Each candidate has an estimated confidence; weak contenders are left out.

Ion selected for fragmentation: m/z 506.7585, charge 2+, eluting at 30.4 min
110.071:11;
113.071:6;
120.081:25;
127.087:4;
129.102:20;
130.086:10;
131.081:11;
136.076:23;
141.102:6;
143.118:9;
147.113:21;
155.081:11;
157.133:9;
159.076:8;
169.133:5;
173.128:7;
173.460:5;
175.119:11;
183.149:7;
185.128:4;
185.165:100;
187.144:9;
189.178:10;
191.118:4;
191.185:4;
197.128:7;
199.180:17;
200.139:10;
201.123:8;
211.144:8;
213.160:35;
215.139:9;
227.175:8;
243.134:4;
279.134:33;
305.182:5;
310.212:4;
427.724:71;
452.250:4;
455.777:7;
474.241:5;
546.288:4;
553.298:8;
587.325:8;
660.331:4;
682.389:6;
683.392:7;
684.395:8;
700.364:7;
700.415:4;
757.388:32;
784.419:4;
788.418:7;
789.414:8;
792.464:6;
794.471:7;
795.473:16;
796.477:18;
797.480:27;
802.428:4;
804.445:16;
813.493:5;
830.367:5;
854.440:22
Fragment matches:
y1 +K: 147.11
y3 +GT: 305.18
y4 +F: 452.25
y5 +T: 553.30
y6 +F: 700.36
y7 +G: 757.39
y8 +P: 854.44
y8++: 427.72
b2 +GT: 159.08
y1-H2O: 129.10
y1-NH3: 130.09
a2: 131.08
immonium F: 120.08
Proposed peptide: GTPGFTFGTK [99%]
Explained intensity: 30%
Precursor neutral mass: 1011.502 Da

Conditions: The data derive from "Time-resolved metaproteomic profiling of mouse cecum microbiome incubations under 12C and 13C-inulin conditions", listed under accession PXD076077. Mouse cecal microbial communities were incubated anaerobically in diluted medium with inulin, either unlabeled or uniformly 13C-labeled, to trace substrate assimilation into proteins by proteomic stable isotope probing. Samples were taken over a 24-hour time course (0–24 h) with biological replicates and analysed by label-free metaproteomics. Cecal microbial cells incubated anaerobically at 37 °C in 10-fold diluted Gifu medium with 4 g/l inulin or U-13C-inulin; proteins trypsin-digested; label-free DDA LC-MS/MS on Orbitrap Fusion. Proteins were cut into peptides with trypsin. Instrument: Orbitrap Fusion, HCD.